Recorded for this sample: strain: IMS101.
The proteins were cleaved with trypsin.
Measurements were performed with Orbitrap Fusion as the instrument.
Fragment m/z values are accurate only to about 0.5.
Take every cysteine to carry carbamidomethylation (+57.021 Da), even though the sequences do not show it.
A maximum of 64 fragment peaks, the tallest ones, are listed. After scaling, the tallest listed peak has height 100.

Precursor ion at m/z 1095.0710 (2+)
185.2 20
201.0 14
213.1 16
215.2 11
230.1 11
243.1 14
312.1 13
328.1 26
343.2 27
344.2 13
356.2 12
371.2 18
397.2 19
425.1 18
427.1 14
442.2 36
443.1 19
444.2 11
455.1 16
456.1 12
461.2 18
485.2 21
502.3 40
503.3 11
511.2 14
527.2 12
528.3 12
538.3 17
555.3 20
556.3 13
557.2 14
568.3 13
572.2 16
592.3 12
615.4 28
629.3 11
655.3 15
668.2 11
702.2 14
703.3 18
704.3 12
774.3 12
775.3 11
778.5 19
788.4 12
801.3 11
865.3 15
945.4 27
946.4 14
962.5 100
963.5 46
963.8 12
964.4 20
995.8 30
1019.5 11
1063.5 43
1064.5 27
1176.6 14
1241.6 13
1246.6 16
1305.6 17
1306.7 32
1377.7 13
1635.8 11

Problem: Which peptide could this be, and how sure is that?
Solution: VIDNIEEAELTPSYINQLK (0.99)

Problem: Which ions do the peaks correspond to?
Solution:
502.3 → y4
615.4 → y5
778.5 → y6
962.5 → y8
1063.5 → y9
1176.6 → y10
1305.6 → y11
213.1 → b2
328.1 → b3
442.2 → b4
555.3 → b5
371.2 → y3-17
485.2 → y4-17
945.4 → y8-17
425.1 → b4-17
538.3 → b5-17
1306.7 → b12-18
185.2 → a2
527.2 → a5
503.3 → y4+i
946.4 → y8-17+i
963.5 → y8+i
1064.5 → y9+i

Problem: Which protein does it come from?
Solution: Methyl-accepting chemotaxis sensory transducer with GAF sensor (Tery_0715, Q118C6), residues 363 to 381.